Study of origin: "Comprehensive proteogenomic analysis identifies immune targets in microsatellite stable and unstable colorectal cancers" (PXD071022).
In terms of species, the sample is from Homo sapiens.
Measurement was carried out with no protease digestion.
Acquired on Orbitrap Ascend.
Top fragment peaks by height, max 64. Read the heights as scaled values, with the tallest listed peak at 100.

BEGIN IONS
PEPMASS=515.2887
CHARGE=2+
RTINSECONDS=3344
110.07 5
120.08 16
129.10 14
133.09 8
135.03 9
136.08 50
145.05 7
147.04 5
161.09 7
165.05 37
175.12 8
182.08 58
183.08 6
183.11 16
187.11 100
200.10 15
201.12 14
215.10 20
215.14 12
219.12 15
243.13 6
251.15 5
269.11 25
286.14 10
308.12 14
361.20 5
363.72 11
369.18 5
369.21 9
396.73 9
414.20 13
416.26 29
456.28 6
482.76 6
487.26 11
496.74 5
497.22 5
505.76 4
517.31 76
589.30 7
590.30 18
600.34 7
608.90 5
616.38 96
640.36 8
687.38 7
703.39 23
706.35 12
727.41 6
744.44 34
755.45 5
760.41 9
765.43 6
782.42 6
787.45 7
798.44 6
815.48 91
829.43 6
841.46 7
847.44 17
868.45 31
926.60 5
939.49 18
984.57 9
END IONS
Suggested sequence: DVAQVTGALR
Probability: 99%
PTMs: none | Formula: C43H76N14O15 | Theoretical neutral mass: 1028.5615 Da | Error: +1.3 ppm | Explained intensity: 48% | Backbone bonds with an ion: 6 of 9 | Protein match: Matrix metalloproteinase-9 (MMP9, P14780) | Precursor neutral mass: 1028.563 Da
Assignments: 175.12 is y1 | 416.26 is y4 | 517.31 is y5 | 616.38 is y6 | 744.44 is y7 | 815.48 is y8 | 215.10 is b2 | 286.14 is b3 | 414.20 is b4 | 727.41 is y7-NH3 | 363.72 is y7-H2O^2 | 187.11 is a2 | 183.11 is int VT-H2O | 200.10 is int AQ | 201.12 is int VT